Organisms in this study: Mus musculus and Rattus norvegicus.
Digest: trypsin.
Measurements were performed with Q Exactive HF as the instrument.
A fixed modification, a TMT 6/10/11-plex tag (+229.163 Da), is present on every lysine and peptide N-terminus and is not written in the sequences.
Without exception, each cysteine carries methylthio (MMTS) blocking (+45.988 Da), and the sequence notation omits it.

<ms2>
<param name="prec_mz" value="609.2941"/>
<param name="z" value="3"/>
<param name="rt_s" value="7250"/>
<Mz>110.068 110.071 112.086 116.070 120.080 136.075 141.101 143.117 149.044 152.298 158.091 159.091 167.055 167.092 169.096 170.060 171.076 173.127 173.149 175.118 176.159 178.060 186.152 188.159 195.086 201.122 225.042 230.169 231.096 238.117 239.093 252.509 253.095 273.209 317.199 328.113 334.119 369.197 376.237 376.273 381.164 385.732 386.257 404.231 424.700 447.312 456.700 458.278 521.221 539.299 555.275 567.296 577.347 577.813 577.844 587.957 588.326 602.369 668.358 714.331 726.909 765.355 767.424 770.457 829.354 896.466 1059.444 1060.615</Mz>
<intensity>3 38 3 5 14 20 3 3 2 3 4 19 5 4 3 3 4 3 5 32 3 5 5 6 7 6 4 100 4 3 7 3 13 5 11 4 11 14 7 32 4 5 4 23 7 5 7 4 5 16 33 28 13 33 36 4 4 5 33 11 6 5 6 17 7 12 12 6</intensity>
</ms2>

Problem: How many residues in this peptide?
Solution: Length: 13 residues.

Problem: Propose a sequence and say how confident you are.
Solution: SSYM(+15.99)DTEVLWGHR - firm, 99%

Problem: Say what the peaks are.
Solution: Imm-H 110.071; Imm-R-NH3 112.086; Imm-Y 136.075; y(1)-NH3 158.091; Imm-W 159.091; int. GH-CO 167.092; y(1) 175.118; int. GH 195.086; cleaved tag 230.169; int. TE 231.096; b(1) 317.199; y(3) 369.197; a(2) 376.237; int. WGH 381.164; b(2) 404.231; a(3) 539.299; y(4) 555.275; b(3) 567.296; p-CH4SO+++ 587.957; y(5) 668.358; b(4) 714.331; b(5)-CH4SO 765.355; y(6) 767.424; b(5) 829.354; y(7) 896.466; b(7) 1059.444

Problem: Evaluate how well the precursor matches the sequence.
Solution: The calculated m/z equals 609.2962; accordingly, the error equals -3.4 ppm.

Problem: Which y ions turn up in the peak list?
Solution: y1, y3, y4, y5, y6 and y7.

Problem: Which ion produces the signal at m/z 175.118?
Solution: m/z 175.118 corresponds to y(1), i.e. the last residue (R), charge 1+.